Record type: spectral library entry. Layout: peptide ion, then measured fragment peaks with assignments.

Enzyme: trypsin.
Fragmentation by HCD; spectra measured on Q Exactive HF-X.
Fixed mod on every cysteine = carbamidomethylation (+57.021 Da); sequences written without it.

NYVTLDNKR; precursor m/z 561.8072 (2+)
101.073 <5> / 102.057 <7> / 129.104 <33> / 130.089 <6>
136.078 <65> (immonium Y) / 146.062 <5> / 147.115 <15> / 161.094 <9>
171.079 <9> / 175.122 <25> (y1) / 186.126 <8> / 189.090 <8>
201.127 <17> / 204.137 <52> / 212.106 <6> / 219.116 <15>
229.122 <17> / 230.085 <91> / 233.096 <12> / 247.112 <16>
250.122 <79> (a2) / 274.191 <7> / 276.105 <7> / 278.118 <41> (b2)
294.085 <5> / 300.124 <11> / 300.184 <5> / 311.110 <35>
315.171 <16> / 318.135 <7> / 333.182 <21> / 373.260 <6>
373.717 <7> (y6(2+)) / 375.171 <6> / 377.187 <25> (b3) / 417.263 <10> (y3)
423.252 <14> (y7(2+)) / 439.170 <7> / 446.269 <12> / 463.730 <9>
481.249 <12> / 504.783 <7> (y8(2+)) / 509.775 <11> / 521.316 <9>
522.269 <9> / 530.783 <29> / 532.292 <12> (y4) / 543.293 <6>
544.277 <8> / 552.806 <5> (prec-H2O(2+)) / 553.294 <8> (prec-NH3(2+)) / 572.323 <34>
599.360 <61> / 645.378 <18> (y5) / 673.373 <15> / 686.394 <54>
746.426 <72> (y6) / 796.443 <10> / 797.426 <17> / 804.416 <14>
814.454 <100> / 845.496 <56> (y7) / 933.459 <8> / 961.487 <6>
ID confidence: 0.99

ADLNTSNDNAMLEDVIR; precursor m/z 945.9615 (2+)
175.122 <48> (y1) / 185.168 <12> / 187.074 <17> (b2) / 188.106 <7> (int(NT-CO))
198.090 <8> (int(NT-H2O)) / 201.127 <6> (int(DL-CO)) / 216.101 <34> (int(NT)) / 228.138 <38> (int(LN))
229.120 <8> (int(DL)) / 282.150 <6> (b3-H2O) / 288.207 <37> (y2) / 300.160 <30> (b3)
301.120 <6> (int(DNA)) / 311.177 <7> (int(LNT-H2O)) / 329.187 <12> (int(LNT)) / 343.167 <10> (int(DLN))
369.182 <12> / 387.277 <38> (y3) / 396.192 <6> (b4-H2O) / 402.169 <9>
414.204 <27> (b4) / 426.205 <6> / 470.232 <12> / 497.243 <17> (b5-H2O)
498.228 <10> (b5-NH3) / 502.306 <60> (y4) / 515.254 <28> (b5) / 566.268 <11>
567.251 <6> / 584.277 <11> (b6-H2O) / 585.263 <7> (b6-NH3) / 631.350 <71> (y5)
744.436 <88> (y6) / 779.369 <6> / 787.377 <9> (y14-H2O(2+)) / 787.875 <10> (y14-NH3(2+))
813.350 <7> (b8-H2O) / 814.334 <6> (b8-NH3) / 831.357 <7> (b8) / 843.930 <6>
844.416 <12> (y15-NH3(2+)) / 860.425 <7> / 875.479 <85> (y7) / 928.434 <11>
936.954 <7> (prec-H2O(2+)) / 937.454 <12> (prec-NH3(2+)) / 982.401 <7> / 998.455 <6>
999.417 <11> (b10-NH3) / 1016.435 <7> (b10) / 1060.560 <53> (y9) / 1111.585 <8>
1112.072 <7> / 1175.589 <49> (y10) / 1255.679 <6> / 1256.683 <8>
1272.607 <8> (y11-NH3) / 1289.634 <67> (y11) / 1358.651 <6> (y12-H2O) / 1359.644 <12> (y12-NH3)
1376.666 <100> (y12) / 1477.716 <49> (y13) / 1574.732 <7> (y14-NH3) / 1591.763 <13> (y14)
ID confidence: 0.99